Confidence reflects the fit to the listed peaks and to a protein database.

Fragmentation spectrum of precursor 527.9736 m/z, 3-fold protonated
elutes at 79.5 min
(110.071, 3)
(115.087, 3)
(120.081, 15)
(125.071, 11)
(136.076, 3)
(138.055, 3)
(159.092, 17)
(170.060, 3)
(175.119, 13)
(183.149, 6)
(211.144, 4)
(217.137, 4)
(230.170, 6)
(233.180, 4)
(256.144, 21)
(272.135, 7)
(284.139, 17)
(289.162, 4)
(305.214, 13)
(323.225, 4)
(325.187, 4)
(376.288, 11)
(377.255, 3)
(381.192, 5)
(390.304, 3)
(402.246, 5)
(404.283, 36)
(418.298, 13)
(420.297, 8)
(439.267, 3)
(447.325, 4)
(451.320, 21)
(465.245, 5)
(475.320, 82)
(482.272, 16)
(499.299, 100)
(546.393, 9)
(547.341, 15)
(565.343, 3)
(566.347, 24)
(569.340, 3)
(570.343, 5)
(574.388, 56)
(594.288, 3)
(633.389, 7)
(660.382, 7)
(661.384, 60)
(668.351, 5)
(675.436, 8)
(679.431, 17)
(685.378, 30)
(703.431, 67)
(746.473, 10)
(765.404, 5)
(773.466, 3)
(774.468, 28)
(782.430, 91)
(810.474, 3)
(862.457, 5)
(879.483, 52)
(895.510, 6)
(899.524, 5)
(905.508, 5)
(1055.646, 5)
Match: (tmtpro)-VAVEPPWPLNR [secure, 99%]
PTMs: a TMTpro tag on the N-terminus | Calculated monoisotopic mass: 1580.9000 Da | Error: -0.6 ppm | Matched intensity: 68% | Cleavages seen: 10 of 10 | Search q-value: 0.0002 | Protein match: Alpha-tubulin N-acetyltransferase 1 (Atat1, Q6MG11) | Position in protein: 245-255 | Organism: Rattus norvegicus | Observed mass: 1580.899 Da | Stretches of unproven order: none
Ions assigned:
499.299 → y4
782.430 → y6
475.320 → b2
703.431 → b4
574.388 → b3
879.483 → y7
404.283 → b1
685.378 → y5
256.144 → internal PW-CO
284.139 → internal PW
159.092 → imm(W)
482.272 → y4-NH3
175.119 → y1
305.214 → tag ion
376.288 → a1
546.393 → a3
675.436 → a4
272.135 → y2-NH3
183.149 → internal PL-CO
668.351 → y5-NH3
402.246 → y3
381.192 → internal PPW
765.404 → y6-NH3
862.457 → y7-NH3
325.187 → internal PLN
447.325 → a2
211.144 → internal PL
289.162 → y2
Likely co-fragmented peptide: (tmtpro)-LENLMLDK(tmtpro), charge 3, m/z 528.65; its peaks: y1 451.320, b2 547.341, y2 566.347, b3 661.384, y3 679.431, b4 774.468, y4 810.474, b5 905.508

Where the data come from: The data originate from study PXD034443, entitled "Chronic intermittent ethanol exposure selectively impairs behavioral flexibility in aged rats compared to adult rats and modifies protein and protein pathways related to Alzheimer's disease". The sample is from Rattus norvegicus. Proteins were digested with trypsin. For these measurements the instrument was Q Exactive HF.